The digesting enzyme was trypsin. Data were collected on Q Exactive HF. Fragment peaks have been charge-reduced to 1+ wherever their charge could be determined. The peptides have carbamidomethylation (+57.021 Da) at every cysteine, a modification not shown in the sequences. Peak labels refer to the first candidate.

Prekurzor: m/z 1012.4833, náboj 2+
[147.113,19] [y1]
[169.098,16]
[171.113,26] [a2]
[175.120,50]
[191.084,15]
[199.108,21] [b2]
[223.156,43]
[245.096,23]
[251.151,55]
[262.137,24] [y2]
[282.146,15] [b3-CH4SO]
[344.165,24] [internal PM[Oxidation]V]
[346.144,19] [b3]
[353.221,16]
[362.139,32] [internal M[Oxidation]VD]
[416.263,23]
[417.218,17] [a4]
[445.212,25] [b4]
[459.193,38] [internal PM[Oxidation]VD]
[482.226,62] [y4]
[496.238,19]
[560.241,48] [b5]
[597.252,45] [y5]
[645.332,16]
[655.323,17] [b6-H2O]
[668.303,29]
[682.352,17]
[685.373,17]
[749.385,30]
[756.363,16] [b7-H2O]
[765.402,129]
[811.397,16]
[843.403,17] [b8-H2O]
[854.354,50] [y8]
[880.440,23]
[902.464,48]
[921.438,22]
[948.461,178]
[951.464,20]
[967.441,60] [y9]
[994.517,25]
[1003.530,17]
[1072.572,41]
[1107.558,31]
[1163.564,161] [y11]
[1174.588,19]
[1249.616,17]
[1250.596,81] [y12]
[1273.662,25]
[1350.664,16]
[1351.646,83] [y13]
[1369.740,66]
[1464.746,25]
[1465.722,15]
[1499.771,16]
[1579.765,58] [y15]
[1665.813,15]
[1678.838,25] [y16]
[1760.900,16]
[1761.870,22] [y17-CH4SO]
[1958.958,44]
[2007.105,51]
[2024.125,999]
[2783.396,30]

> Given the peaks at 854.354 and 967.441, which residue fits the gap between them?
Difference 113.087, in line with leucine or isoleucine (L/I) (residue mass 113.084).

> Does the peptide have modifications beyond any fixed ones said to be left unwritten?
Yep: oxidation on M3 and deamidation on N15.

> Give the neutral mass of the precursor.
Neutral mass: 2022.952 Da; formula: (m/z − 1.00728) × 2.

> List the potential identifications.
TPM[Oxidation]VDLTSPVLGEAN[Deamidated]GYDK
Reliability: very high
Also possible: none found